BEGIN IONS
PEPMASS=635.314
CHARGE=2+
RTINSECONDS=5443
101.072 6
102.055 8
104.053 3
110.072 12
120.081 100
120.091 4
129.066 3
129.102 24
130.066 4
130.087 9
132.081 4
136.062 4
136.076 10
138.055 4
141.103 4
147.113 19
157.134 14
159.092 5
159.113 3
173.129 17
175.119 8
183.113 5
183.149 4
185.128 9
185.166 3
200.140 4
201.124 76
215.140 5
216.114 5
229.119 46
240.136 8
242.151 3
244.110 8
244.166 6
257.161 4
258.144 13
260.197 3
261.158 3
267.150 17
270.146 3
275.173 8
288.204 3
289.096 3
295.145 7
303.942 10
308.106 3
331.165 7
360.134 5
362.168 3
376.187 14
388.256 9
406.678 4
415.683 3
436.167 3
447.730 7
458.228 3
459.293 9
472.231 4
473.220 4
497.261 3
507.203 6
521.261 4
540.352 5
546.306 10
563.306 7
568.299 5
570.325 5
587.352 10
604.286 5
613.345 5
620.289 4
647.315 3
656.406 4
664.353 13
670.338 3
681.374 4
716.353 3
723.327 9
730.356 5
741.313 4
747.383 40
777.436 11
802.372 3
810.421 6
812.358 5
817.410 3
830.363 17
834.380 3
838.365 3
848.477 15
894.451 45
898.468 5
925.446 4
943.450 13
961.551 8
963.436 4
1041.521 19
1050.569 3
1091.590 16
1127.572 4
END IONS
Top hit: DLFFC[Carbamidomethyl]QALQK
Posterior probability: 90%
Alternatives: none found
Molecular formula: C58H88N14O16S
Intensity explained: 58%
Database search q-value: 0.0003
Observed mass: 1268.613 Da
Residues the ladder does not order: D1-L2
What each peak is: Q immonium = 101.072, F immonium = 120.081, y1-H2O = 129.102, y1-NH3 = 130.087, y1 = 147.113, internal AL-CO = 157.134, internal AL = 185.128, a2 = 201.124, b2 = 229.119, internal LQ = 242.151, y2-H2O = 257.161, y2-NH3 = 258.144, internal LF = 261.158, internal FF-CO = 267.150, y2 = 275.173, internal C[Carbamidomethyl]Q = 289.096, internal FF = 295.145, internal FC[Carbamidomethyl] = 308.106, internal C[Carbamidomethyl]QA = 360.134, b3 = 376.187, y3 = 388.256, internal FC[Carbamidomethyl]Q = 436.167, y7²⁺ = 447.730, y4 = 459.293, internal C[Carbamidomethyl]QAL = 473.220, internal FC[Carbamidomethyl]QA = 507.203, y8²⁺ = 521.261, y5-NH3 = 570.325, y5 = 587.352, y6-NH3 = 730.356, y6 = 747.383, y7 = 894.451, y8 = 1041.521
Probably mixed in: ISSVQSIVPALEIANAHR, charge 3, m/z 635.69; its peaks: y1 = 175.119, y4 = 497.261, y5 = 568.299, y7 = 810.421, y10 = 1091.590

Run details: organism=Mus musculus. Digestion protease: trypsin. The fragmentation method was HCD, and the measurements were made on Q Exactive HF-X.